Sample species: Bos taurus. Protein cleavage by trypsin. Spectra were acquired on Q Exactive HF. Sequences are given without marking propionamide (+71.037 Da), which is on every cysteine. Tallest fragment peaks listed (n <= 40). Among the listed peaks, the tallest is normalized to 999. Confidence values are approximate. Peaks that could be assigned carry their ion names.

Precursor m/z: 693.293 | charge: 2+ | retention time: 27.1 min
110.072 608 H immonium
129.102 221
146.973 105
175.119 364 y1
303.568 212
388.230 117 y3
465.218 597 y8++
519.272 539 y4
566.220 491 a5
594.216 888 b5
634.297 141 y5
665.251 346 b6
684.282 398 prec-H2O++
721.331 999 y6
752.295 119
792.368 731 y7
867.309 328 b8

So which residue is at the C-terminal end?
The residue is arginine (R).

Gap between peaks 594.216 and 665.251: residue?
Subtraction gives 71.035, which matches the residue mass of alanine (A) (71.037).

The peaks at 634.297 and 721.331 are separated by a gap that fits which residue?
The interval measures 87.034 and matches serine (S), residue mass 87.032.

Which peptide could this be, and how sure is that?
  [Gln->pyro-Glu]-QETDHASDMVNR | near certain

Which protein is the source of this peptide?
IQ motif containing GTPase activating protein 2 (IQGAP2, A0AAA9TLU6), residues 1335 to 1346.

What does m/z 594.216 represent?
At m/z 594.216 the ion is b5, which denotes the first 5 residues (QETDH), charge 1+.